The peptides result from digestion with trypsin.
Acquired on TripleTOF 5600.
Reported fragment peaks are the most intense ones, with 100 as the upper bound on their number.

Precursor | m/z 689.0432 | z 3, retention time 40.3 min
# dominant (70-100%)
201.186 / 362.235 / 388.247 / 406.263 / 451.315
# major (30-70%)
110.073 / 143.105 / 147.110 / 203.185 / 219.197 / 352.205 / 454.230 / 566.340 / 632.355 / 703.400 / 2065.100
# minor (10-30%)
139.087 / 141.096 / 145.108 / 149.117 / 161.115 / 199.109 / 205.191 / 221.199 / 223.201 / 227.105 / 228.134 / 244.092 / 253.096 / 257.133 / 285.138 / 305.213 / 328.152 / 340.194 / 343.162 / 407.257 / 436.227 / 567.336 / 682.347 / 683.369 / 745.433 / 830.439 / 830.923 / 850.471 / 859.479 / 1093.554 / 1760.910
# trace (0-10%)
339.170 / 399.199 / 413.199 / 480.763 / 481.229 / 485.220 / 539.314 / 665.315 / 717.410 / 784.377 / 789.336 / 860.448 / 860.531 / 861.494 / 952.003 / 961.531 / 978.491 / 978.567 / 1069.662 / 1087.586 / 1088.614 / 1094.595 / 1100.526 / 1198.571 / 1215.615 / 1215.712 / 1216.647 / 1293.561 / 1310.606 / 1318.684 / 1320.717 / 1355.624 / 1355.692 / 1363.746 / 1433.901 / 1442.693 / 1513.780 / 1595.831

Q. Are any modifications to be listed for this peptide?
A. Yes, it bears an iTRAQ 8-plex tag on the N-terminus and an iTRAQ 8-plex tag on K12.

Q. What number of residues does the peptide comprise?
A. 12 residues in total.

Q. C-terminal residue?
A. The residue is lysine (K).

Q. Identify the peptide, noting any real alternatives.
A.
1. (itraq8)-TPELNLDQFHDK(itraq8), 99%

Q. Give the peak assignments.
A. 406.263: b1, 451.315: y1, 110.073: immonium H, 703.400: y3, 566.340: y2, 632.355: b3, 454.230: int(PELN), 2065.100: precursor, 352.205: y3^2+, 859.479: b5, 745.433: b4, 305.213: tag ion, 850.471: y4, 683.369: precursor-NH3^3+, 830.439: y11^2+, 1093.554: y6, 343.162: int(NLD), 1087.586: b7, 480.763: y5-H2O^2+

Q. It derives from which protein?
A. Calnexin (CANX, P27824), residues 171 to 182.

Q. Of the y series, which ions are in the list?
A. y1, y2, y3, y4, y6 and y11.

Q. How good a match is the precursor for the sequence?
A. Compared with the calculated m/z (689.0440), the error amounts to -1.1 ppm.